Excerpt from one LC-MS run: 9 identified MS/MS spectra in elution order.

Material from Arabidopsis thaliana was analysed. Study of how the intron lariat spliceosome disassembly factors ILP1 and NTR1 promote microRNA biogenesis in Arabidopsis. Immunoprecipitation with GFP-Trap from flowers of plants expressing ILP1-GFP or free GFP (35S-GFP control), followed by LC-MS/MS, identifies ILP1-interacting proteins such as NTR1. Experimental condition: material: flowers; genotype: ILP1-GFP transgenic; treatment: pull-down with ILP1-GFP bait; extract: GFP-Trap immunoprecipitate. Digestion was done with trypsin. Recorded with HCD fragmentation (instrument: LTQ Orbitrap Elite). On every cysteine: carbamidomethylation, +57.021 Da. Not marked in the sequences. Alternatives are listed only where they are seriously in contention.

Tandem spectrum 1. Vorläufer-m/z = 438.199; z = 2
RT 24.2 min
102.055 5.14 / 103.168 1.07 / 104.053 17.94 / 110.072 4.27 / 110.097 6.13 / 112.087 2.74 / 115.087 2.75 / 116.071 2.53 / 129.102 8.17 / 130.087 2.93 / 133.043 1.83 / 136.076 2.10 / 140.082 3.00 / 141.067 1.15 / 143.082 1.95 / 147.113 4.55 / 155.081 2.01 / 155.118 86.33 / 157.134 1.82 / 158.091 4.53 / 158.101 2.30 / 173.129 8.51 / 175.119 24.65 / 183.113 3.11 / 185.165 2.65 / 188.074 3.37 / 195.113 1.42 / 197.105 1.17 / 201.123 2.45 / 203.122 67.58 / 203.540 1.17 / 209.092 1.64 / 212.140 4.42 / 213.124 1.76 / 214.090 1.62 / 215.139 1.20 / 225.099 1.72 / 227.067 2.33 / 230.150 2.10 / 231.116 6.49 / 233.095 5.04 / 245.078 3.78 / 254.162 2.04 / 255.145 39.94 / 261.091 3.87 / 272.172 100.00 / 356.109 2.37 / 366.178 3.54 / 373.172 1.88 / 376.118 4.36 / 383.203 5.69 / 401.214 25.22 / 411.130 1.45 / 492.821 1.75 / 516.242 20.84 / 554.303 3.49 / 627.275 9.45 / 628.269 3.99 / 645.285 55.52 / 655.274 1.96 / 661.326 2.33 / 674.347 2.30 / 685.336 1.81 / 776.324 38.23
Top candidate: VMEDEPR
Estimated probability: 0.99
Lower-ranked matches: nothing close
Calculated monoisotopic mass: 874.3855 Da | Residues the ladder does not order: none
Peak annotations:
y2	272.172
a2	203.122
y5	645.285
y2-NH3	255.145
y6	776.324
y3	401.214
y1	175.119
y4	516.242
imm M	104.053
y5-H2O	627.275
b2	231.116
y3-H2O	383.203
imm E	102.055
int. ME-CO	233.095
y1-NH3	158.091
int. MED	376.118
int. ME	261.091
int. ED	245.078
imm R-NH3	112.087
int. ED-H2O	227.067
y2-H2O	254.162

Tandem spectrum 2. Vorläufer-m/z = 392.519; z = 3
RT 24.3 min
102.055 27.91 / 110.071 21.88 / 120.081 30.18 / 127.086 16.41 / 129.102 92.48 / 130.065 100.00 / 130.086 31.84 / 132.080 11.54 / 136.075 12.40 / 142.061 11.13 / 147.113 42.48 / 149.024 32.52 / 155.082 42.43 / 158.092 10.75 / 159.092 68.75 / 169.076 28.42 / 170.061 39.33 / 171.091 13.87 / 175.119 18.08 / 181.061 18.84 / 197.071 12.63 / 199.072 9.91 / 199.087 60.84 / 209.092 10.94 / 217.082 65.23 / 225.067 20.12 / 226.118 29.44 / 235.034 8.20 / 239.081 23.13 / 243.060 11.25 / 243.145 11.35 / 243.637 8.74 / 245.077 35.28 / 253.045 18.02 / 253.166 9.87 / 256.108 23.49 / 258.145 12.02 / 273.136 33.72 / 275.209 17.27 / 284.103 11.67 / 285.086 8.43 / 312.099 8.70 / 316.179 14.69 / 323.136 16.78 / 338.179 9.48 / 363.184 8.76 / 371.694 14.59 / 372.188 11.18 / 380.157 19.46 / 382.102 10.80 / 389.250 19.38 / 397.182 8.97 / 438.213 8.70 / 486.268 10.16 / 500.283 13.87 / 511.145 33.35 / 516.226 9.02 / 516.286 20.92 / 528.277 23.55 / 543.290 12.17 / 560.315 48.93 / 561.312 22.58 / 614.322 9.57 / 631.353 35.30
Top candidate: NWDEAGNNKK
Estimated probability: 0.99
Lower-ranked matches: nothing close
Calculated monoisotopic mass: 1174.5367 Da | Residues the ladder does not order: N1-W2, D3-E4, G6-N7
Peak annotations:
y1-H2O	129.102
imm W	159.092
y5	560.315
y1	147.113
y6	631.353
a2	273.136
y1-NH3	130.086
imm E	102.055
y3	389.250
y2	275.209
y6^2	316.179
y7-H2O^2	371.694
y5-NH3	543.290
b2-NH3	284.103
y7-NH3^2	372.188
y4-NH3	486.268
y6-NH3	614.322
y4-NH3^2	243.637
y8^2	438.213

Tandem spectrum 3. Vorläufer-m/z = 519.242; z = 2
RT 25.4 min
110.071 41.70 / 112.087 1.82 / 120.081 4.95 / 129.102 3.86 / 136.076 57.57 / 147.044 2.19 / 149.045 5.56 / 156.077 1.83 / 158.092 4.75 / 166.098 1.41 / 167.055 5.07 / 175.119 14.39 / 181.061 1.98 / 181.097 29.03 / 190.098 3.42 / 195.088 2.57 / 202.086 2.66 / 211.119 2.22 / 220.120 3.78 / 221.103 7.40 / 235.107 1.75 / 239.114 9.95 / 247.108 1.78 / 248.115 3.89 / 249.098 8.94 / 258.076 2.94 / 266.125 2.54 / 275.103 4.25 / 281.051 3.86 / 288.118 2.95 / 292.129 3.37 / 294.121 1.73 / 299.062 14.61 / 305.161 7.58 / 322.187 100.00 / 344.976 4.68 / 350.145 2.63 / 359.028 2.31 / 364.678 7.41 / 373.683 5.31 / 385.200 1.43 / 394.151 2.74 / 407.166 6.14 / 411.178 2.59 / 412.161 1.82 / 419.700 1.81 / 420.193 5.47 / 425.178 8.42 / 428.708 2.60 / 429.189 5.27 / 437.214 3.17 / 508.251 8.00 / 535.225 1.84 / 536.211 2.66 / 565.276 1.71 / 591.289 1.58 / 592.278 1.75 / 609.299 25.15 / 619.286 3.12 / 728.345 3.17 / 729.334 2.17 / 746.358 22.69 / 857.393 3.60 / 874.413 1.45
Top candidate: YQHTADFR
Estimated probability: 0.99
Lower-ranked matches: nothing close
Calculated monoisotopic mass: 1036.4726 Da | Residues the ladder does not order: none
Peak annotations:
y2	322.187
imm Y	136.076
imm H	110.071
y5	609.299
y6	746.358
y1	175.119
int. HT	239.114
int. HTAD	425.178
y4	508.251
y2-NH3	305.161
y6-H2O^2	364.678
int. HT-H2O	221.103
y6^2	373.683
b3	429.189
imm F	120.081
y1-NH3	158.092
b2-NH3	275.103
y7-NH3	857.393
b2	292.129
y6-H2O	728.345
y3	437.214
int. TAD	288.118
y7-H2O^2	428.708
b3-H2O	411.178
int. QH	266.125
int. HT-CO	211.119
y6-NH3	729.334
imm R-NH3	112.087
b3-NH3	412.161
y5-NH3	592.278
y5-H2O	591.289
y7	874.413

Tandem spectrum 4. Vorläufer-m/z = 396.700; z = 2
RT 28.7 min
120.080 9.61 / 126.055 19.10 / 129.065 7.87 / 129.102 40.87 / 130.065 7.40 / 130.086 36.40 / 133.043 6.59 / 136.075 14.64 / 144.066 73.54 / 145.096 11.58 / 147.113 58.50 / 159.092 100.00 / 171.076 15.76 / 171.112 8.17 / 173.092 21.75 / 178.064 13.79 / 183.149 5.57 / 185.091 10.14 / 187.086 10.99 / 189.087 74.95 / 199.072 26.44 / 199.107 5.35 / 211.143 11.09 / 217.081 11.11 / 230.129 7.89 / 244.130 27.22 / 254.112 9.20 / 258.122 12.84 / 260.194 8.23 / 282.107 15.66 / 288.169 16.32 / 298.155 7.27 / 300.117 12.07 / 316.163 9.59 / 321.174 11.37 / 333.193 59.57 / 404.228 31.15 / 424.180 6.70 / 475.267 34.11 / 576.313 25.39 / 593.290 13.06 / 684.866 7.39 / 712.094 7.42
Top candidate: DTTAAWK
Estimated probability: 0.85
Lower-ranked matches: nothing close
Calculated monoisotopic mass: 791.3814 Da | Residues the ladder does not order: D1-T2
Peak annotations:
imm W	159.092
a2	189.087
y2	333.193
y1	147.113
y1-H2O	129.102
y1-NH3	130.086
y4	475.267
y3	404.228
int. TAA	244.130
b2-H2O	199.072
y5	576.313
int. TA	173.092
int. AW	258.122
b3-H2O	300.117
int. TA-CO	145.096
b2	217.081
y2-NH3	316.163
int. AW-CO	230.129

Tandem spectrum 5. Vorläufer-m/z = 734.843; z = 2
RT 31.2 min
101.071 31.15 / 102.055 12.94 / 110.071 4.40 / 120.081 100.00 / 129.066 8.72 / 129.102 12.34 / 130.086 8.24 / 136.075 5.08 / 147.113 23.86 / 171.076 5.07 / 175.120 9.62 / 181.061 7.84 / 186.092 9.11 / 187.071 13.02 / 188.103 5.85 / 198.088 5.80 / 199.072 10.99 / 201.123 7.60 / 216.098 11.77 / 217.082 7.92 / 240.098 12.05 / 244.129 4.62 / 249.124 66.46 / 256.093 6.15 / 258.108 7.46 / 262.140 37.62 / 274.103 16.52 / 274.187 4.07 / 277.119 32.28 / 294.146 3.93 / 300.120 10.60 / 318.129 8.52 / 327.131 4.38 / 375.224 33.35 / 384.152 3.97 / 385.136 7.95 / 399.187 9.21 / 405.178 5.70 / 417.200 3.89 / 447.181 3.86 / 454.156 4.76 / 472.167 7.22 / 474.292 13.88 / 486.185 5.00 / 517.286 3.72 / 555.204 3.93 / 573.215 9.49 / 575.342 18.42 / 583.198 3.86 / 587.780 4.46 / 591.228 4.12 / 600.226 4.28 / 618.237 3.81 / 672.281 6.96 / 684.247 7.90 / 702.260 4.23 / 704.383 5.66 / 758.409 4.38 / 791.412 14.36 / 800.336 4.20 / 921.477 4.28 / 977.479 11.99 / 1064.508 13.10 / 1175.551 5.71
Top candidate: FEQSGESETVLDK
Estimated probability: 0.99
Lower-ranked matches: nothing close
Calculated monoisotopic mass: 1467.6729 Da | Residues the ladder does not order: F1-E2, G5-E6
Peak annotations:
imm F	120.081
a2	249.124
y2	262.140
y3	375.224
b2	277.119
imm Q	101.071
y1	147.113
y5	575.342
int. SGE	274.103
y7	791.412
y4	474.292
y10	1064.508
int. GE	187.071
imm E	102.055
y1-H2O	129.102
int. EQ-H2O	240.098
y9	977.479
int. QS	216.098
int. ES-H2O	199.072
int. SET-H2O	300.120
int. SET	318.129
y1-NH3	130.086
int. ES	217.082
int. TV	201.123
int. EQ	258.108
int. SGE-H2O	256.093
int. QS-CO	188.103
int. QS-H2O	198.088
y11-NH3	1175.551
b3	405.178
y6	704.383
y2-H2O	244.129
y11-H2O^2	587.780
int. SETV	417.200

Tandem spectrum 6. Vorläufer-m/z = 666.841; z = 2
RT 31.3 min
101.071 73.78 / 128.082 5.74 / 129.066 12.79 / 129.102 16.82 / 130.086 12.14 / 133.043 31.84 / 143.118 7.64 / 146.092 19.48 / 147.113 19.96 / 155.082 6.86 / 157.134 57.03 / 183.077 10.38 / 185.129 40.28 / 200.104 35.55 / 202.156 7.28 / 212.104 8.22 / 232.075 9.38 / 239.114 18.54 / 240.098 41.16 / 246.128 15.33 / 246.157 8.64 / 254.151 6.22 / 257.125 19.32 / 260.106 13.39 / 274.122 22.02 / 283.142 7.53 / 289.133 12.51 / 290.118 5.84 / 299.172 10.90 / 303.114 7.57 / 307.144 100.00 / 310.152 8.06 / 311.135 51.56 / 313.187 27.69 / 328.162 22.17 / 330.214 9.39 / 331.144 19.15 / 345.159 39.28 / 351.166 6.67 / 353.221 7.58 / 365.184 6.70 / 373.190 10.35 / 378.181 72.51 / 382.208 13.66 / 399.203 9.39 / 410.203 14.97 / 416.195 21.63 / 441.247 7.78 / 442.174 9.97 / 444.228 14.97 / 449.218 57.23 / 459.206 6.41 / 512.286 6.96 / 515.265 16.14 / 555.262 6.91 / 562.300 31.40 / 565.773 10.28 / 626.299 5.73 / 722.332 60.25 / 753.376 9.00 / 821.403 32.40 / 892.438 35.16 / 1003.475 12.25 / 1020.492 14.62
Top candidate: LAQQAVCLAACK
Estimated probability: 0.99
Lower-ranked matches: nothing close
Calculated monoisotopic mass: 1331.6690 Da | Residues the ladder does not order: L1-A2
Peak annotations:
y2	307.144
imm Q	101.071
y3	378.181
y6	722.332
y4	449.218
a2	157.134
b2	185.129
int. CLA	345.159
int. AQ	200.104
y8	892.438
y7	821.403
imm C(cam)	133.043
y5	562.300
b3	313.187
int. AQQ	328.162
int. CL	274.122
int. CLAA	416.195
y1	147.113
int. QQ	257.125
int. AVC	331.144
y1-H2O	129.102
int. CL-CO	246.128
int. AVCL	444.228
y9	1020.492
int. VC	260.106
y2-H2O	289.133
y9-NH3	1003.475
y1-NH3	130.086
int. QAV	299.172
int. VCL	373.190
int. AC	232.075
b7-H2O	753.376
b4	441.247
int. AAC	303.114
b5	512.286
int. QAVC	459.206
y2-NH3	290.118

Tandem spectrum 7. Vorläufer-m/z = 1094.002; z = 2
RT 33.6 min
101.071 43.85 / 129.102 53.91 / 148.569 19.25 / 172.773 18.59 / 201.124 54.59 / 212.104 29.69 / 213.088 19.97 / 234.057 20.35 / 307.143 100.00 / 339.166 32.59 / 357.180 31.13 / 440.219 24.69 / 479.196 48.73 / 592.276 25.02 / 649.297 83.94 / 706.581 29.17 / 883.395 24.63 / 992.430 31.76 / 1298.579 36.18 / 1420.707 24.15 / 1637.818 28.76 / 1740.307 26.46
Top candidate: EVQTESSKPGFNSFGLGDCK
Estimated probability: 0.90
Lower-ranked matches: nothing close
Calculated monoisotopic mass: 2185.9950 Da | Residues the ladder does not order: E1-Q3, T4-K8, P9-N12, S13-F14, G17-D18, C19-K20
Peak annotations:
y2	307.143
y6	649.297
a2	201.124
y1-H2O	129.102
y4	479.196
imm Q	101.071
y12	1298.579
b3-H2O	339.166
b3	357.180
y5	592.276
b4-H2O	440.219
y8	883.395

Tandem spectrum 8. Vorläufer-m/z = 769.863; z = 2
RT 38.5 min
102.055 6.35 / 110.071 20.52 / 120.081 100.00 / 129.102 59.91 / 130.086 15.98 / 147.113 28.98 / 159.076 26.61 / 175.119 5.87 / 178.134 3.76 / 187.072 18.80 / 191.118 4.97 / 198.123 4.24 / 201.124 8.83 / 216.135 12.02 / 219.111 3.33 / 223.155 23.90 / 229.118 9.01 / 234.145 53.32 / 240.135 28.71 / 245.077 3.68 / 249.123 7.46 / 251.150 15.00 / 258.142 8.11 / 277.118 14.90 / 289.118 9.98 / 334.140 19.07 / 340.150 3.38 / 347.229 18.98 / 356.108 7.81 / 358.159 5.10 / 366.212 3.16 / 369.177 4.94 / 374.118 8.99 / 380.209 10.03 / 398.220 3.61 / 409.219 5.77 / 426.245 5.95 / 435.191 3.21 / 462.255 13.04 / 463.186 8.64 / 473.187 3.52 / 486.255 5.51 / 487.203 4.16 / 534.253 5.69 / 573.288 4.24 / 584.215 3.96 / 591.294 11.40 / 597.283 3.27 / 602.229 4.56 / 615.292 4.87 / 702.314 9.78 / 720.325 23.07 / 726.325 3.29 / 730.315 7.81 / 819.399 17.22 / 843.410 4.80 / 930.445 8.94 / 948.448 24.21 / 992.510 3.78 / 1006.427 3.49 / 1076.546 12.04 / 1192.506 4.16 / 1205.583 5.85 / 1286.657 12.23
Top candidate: DAFEKEVEEDLSK
Estimated probability: 0.99
Lower-ranked matches: nothing close
Calculated monoisotopic mass: 1537.7148 Da | Residues the ladder does not order: D1-A2, K5-E6
Peak annotations:
imm F	120.081
y1-H2O	129.102
y2	234.145
y1	147.113
int. EK-H2O	240.135
a2	159.076
b8	948.448
b6	720.325
b3	334.140
y3	347.229
b2	187.072
b7	819.399
y1-NH3	130.086
int. FE	277.118
y4	462.255
y9	1076.546
y2-H2O	216.135
y5	591.294
b6-H2O	702.314
int. EV	229.118
int. EED	374.118
y8-H2O	930.445
int. LS	201.124
b4	463.186
int. EK	258.142
int. EED-H2O	356.108
int. FE-CO	249.123
imm E	102.055
y10	1205.583
int. FEKE	534.253
int. EKEV	486.255
int. EVE	358.159
int. AF-CO	191.118
y5-H2O	573.288
int. EVEE	487.203
b10	1192.506
int. ED	245.077
int. VEED	473.187
int. EVE-H2O	340.150
int. AF	219.111
a4	435.191

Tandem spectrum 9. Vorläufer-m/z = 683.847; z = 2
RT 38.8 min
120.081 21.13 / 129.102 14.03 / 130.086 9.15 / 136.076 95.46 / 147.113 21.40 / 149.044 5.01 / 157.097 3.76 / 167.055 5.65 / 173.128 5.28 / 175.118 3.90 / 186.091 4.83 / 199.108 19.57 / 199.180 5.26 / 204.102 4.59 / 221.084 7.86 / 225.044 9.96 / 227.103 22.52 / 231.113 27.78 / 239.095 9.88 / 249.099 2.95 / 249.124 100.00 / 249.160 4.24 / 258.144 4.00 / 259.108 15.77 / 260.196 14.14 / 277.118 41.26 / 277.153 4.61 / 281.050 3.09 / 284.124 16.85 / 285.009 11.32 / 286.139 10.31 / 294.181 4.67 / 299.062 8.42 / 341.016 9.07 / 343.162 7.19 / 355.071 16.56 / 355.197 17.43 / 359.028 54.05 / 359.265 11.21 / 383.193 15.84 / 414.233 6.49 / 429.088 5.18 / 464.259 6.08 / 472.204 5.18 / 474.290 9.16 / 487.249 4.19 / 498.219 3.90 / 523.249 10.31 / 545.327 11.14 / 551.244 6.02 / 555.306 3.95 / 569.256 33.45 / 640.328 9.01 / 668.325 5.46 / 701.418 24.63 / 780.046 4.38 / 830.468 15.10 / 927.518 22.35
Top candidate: EFYPEGVADVLK
Estimated probability: 0.99
Lower-ranked matches: nothing close
Calculated monoisotopic mass: 1365.6816 Da | Residues the ladder does not order: E1-F2, G6-V7
Peak annotations:
a2	249.124
imm Y	136.076
b2	277.118
int. PEGVAD	569.256
y7	701.418
int. PE	227.103
y9	927.518
y1	147.113
imm F	120.081
int. PE-CO	199.108
int. PEG	284.124
int. PEGV	383.193
b2-H2O	259.108
y8	830.468
y2	260.196
y1-H2O	129.102
y3	359.265
y5	545.327
int. EGV	286.139
y4	474.290
y1-NH3	130.086
int. GVAD	343.162
y9^2	464.259
int. GV	157.097